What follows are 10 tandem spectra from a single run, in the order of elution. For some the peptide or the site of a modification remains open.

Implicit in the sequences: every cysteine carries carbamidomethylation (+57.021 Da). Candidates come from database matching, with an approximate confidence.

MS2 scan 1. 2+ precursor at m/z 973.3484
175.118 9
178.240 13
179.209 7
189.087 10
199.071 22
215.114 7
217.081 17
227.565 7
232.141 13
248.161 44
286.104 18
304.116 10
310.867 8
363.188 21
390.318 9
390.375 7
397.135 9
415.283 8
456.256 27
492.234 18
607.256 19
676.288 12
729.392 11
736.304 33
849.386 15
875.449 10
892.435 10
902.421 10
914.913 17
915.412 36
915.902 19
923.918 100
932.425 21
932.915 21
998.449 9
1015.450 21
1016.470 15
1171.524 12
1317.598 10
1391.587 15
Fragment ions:
189.087: a2
199.071: b2-H2O
217.081: b2
248.161: y2
286.104: b3-H2O
304.116: b3
363.188: y3
492.234: y4
607.256: y5
736.304: y6
849.386: y7
932.425: y8-H3PO4
Top candidate: ESSES(+79.97)TNTT(+79.97)IEDEDTK, probability 0.35; ESSEST(+79.97)NTT(+79.97)IEDEDTK, probability 0.25; ESSES(+79.97)T(+79.97)NTTIEDEDTK, probability 0.10; ESSES(+79.97)TNT(+79.97)TIEDEDTK, probability 0.10

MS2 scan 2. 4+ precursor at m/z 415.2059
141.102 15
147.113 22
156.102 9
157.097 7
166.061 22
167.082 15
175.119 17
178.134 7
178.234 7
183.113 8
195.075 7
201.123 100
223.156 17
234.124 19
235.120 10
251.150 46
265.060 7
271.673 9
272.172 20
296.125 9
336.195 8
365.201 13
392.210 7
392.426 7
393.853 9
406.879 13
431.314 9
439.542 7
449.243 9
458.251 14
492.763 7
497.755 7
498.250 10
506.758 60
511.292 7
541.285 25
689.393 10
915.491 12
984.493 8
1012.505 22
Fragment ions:
147.113: y1
201.123: a2
271.673: y4-H2O^2
336.195: y5-H2O^2
393.853: y9^3
431.314: y3
439.542: y10^3
449.243: y7-H2O^2
458.251: y7^2
492.763: y8-H3PO4^2
541.285: y9-H3PO4^2
689.393: y5
915.491: y7
Top candidate: DLLHPS(+79.97)PEEEKRK, probability 0.99

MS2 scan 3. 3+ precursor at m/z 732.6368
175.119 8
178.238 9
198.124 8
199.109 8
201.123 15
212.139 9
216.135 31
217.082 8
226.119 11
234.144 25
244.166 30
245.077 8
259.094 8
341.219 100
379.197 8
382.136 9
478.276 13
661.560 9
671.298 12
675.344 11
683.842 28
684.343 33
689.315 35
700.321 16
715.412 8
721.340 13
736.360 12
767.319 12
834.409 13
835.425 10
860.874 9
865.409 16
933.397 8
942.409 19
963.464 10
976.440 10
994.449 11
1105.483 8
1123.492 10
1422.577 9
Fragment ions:
212.139: b2-H2O
216.135: y2-H2O
234.144: y2
721.340: y6
834.409: y7
963.464: y8
Top candidate: KTSFDENDS(+79.97)EELEDKDSK, probability 0.20; KT(+79.97)SFDENDSEELEDKDSK, probability 0.20; KTS(+79.97)FDENDSEELEDKDSK, probability 0.15

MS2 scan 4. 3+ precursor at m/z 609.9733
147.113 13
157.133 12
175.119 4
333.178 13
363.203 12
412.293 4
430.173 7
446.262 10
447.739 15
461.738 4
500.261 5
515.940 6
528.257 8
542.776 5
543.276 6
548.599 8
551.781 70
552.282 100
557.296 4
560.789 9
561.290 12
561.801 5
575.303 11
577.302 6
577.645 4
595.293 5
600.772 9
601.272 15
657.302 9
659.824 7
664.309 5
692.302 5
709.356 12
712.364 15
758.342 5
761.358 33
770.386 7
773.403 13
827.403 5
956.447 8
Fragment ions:
157.133: a2
175.119: y1
412.293: b4
430.173: y7^2
548.599: y14^3
595.293: y5
659.824: y12-H3PO4^2
664.309: y6-H3PO4
709.356: y13-H3PO4^2
758.342: y13^2
761.358: y7-H3PO4
773.403: y14-H3PO4^2
827.403: b15^2
Top candidate: AIKVEQATKPS(+79.97)FESGR, probability 0.75; AIKVEQATKPSFES(+79.97)GR, probability 0.10

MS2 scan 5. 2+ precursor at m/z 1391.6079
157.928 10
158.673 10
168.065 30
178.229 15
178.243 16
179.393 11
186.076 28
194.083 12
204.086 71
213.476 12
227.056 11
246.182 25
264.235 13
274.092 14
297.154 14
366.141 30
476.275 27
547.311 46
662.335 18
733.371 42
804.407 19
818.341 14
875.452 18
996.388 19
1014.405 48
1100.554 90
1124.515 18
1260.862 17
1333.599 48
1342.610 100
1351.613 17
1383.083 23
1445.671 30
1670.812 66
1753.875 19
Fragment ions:
246.182: y2
297.154: internal-PQA
476.275: y4
547.311: y5
662.335: y6
733.371: y7
804.407: y8
875.452: y9
1014.405: b11-H3PO4
1100.554: y11
1342.610: precursor-H3PO4^2
1383.083: precursor-NH3^2
1445.671: y14
1670.812: y16
1753.875: y17-H3PO4
Top candidate: AEGAGTEEEGT(+79.97)PKESEPQAAADATEVK, probability 0.80; AEGAGT(+79.97)EEEGTPKESEPQAAADATEVK, probability 0.10

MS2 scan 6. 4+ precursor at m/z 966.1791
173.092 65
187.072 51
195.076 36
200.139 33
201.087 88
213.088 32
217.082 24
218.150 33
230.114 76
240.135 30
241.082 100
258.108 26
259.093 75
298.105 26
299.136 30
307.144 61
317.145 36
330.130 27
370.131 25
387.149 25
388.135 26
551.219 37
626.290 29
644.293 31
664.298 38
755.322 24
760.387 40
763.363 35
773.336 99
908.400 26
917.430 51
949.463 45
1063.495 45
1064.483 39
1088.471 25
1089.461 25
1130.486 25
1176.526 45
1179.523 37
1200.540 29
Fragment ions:
213.088: b2-NH3
230.114: b2
299.136: b3-H2O
307.144: y2
317.145: b3
551.219: y4
664.298: y5
763.363: y6
949.463: y8
1063.495: y9
1089.461: b18^2
1130.486: b19-NH3^2
Top candidate: TQSIYDDKNHRESNSNQCVY(+79.97)AAHNSVVIDECK, probability 0.40; TQSIYDDKNHRES(+79.97)NSNQCVYAAHNSVVIDECK, probability 0.20; TQSIYDDKNHRESNS(+79.97)NQCVYAAHNSVVIDECK, probability 0.20

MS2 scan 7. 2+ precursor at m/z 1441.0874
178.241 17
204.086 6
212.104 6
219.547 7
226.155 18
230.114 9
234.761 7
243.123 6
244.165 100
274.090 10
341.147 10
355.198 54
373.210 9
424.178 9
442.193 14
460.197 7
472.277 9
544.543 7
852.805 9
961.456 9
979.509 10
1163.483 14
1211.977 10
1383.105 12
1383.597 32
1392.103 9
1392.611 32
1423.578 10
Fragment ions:
212.104: internal-TQ-H2O
226.155: y2-H2O
230.114: internal-TQ
244.165: y2
341.147: b3-H2O
355.198: y3-H2O
373.210: y3
442.193: b4-H2O
460.197: b4
472.277: y4
961.456: b9-H2O
1392.103: precursor-H3PO4^2
Top candidate: ETQTPLATHQS(+79.97)EEDEEDEEMVEPK, probability 0.30; ETQT(+79.97)PLATHQSEEDEEDEEMVEPK, probability 0.15; ETQTPLAT(+79.97)HQSEEDEEDEEMVEPK, probability 0.15

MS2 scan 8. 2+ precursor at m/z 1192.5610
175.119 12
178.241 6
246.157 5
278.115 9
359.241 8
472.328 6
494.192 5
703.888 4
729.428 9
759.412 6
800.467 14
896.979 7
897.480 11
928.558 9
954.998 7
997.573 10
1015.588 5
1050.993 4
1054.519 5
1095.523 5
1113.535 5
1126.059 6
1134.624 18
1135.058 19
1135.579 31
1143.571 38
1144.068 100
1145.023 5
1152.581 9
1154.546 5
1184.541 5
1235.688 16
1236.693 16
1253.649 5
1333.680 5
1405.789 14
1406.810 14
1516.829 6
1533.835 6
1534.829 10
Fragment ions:
175.119: y1
246.157: y2
278.115: b2
359.241: y3
472.328: y4
494.192: b4
729.428: y6
800.467: y7
896.979: y16-H3PO4^2
897.480: y16-H3PO4^2 isotope
928.558: y8
997.573: y9-H3PO4
1134.624: y10-H3PO4
1143.571: precursor-H3PO4^2
1144.068: precursor-H3PO4^2 isotope
1235.688: y11-H3PO4
1236.693: y11-H3PO4 isotope
1333.680: y11
1405.789: y13-H3PO4
1533.835: y14-H3PO4
1534.829: y14-H3PO4 isotope
Top candidate: YNTDCVQGLTHS(+79.97)KAQEILAR, probability 0.70; YNTDCVQGLT(+79.97)HSKAQEILAR, probability 0.30

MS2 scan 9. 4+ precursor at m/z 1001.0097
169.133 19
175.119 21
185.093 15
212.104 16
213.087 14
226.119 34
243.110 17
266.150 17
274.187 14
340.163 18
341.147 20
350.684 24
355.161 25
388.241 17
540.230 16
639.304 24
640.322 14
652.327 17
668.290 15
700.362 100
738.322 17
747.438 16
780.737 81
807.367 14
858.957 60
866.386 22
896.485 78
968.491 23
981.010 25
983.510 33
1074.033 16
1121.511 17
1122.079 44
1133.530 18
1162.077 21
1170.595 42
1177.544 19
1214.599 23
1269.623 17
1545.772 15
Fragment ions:
175.119: y1
212.104: internal-GPG
226.119: internal-GAP
341.147: internal-DGAP
388.241: y3
738.322: b6
780.737: y23^3
858.957: y16^2
866.386: b8
1122.079: y22^2
1133.530: b11
1162.077: y23-NH3^2
1170.595: y23^2
1214.599: b12-H2O
1269.623: y25-NH3^2
1545.772: y14-NH3
Top candidate: VSRS(+79.97)LDGAPIGVVDQSPPGEGSVPGPGVISYTTIQDGRR, probability 0.30; VS(+79.97)RSLDGAPIGVVDQSPPGEGSVPGPGVISYTTIQDGRR, probability 0.30

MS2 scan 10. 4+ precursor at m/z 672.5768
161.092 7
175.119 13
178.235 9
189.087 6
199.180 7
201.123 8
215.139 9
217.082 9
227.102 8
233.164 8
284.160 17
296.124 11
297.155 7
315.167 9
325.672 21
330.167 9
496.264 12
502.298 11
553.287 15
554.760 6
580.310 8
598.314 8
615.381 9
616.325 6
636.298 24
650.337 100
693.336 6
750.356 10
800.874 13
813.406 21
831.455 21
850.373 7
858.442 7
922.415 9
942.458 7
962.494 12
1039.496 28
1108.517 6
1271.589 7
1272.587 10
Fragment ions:
161.092: a2
175.119: y1
189.087: b2
201.123: internal-SL
215.139: internal-TL
217.082: internal-TD
227.102: internal-PE
284.160: b3-H2O
297.155: internal-INS-H2O
315.167: internal-INS
325.672: y6^2
330.167: internal-LTD
496.264: y4
553.287: y5
554.760: y10-H3PO4^2
598.314: b6-H2O
616.325: b6
636.298: y11-H3PO4^2
650.337: y6
750.356: y13-H3PO4^2
800.874: y14-H3PO4^2
813.406: y7
1039.496: y9
1108.517: y10-H3PO4
1271.589: y11-H3PO4
1272.587: y11-H3PO4 isotope
Top candidate: STLINSLFLTDLYS(+79.97)PEYPGPSHR, probability 0.99
Probably mixed in: FTLSCTETLMSELGNIAK, charge 3, m/z 672.33; its peaks: y5 502.298, y6 615.381, y8 831.455, y9 962.494

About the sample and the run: Material from Mus musculus was analysed. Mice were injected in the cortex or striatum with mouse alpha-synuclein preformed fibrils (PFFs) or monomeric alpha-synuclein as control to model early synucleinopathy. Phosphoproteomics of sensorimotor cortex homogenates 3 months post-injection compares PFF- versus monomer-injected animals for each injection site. Sample details: strain: C57; material: sensorimotor cortex homogenate; treatment: monomeric alpha-synuclein (control); time: 3 months post-injection; extract: phosphopeptide enrichment (PolyMAC). The enzyme used for digestion was trypsin. Acquisition: HCD on Orbitrap Fusion Lumos.